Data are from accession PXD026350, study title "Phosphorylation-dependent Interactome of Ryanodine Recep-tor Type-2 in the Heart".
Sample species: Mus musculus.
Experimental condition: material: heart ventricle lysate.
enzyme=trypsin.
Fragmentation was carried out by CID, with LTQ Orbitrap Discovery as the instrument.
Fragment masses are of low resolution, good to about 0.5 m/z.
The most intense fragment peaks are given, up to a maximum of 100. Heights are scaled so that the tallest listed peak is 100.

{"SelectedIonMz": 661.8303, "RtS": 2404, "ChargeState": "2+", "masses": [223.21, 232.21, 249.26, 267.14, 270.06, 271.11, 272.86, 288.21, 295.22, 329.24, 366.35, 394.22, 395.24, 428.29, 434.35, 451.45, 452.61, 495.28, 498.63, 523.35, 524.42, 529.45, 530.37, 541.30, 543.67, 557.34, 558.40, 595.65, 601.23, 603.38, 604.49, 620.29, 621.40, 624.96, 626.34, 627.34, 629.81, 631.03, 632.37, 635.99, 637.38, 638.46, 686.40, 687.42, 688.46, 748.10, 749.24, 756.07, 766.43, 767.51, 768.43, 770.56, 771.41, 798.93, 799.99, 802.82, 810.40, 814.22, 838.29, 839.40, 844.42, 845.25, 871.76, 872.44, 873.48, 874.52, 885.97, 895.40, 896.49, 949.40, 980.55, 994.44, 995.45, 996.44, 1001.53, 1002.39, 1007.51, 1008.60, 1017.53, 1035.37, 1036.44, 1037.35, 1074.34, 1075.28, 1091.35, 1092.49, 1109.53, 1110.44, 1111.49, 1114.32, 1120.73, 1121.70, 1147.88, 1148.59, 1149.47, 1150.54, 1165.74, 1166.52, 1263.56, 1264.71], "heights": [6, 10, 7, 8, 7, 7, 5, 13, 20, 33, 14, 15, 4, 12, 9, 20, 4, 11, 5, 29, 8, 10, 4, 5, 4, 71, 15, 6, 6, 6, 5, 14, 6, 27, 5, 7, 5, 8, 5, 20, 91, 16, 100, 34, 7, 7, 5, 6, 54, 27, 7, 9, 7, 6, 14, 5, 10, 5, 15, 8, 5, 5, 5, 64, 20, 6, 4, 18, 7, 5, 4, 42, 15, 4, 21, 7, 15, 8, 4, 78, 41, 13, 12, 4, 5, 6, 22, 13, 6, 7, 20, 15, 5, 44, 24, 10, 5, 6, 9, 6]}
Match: [Carbamidomethyl]-RDVEEWYIR, 65%
Assigned peaks: y(2) = 288.21, b(2) = 329.24, b(3) = 428.29, y(3)-NH3 = 434.35, y(3) = 451.45, y(3) isotope = 452.61, b(4) = 557.34, b(4) isotope = 558.40, y(4) = 637.38, y(4) isotope = 638.46, b(5) = 686.40, b(5) isotope = 687.42, y(5) = 766.43, y(5) isotope = 767.51, a(6) = 844.42, b(6) = 872.44, b(6) isotope = 873.48, y(6) = 895.40, y(6) isotope = 896.49, y(7) = 994.44, y(7) isotope = 995.45, a(7) = 1007.51, b(7)-H2O = 1017.53, b(7) = 1035.37, b(7) isotope = 1036.44, y(8)-NH3 = 1092.49, y(8) = 1109.53, y(8) isotope = 1110.44, b(8) = 1148.59, b(8) isotope = 1149.47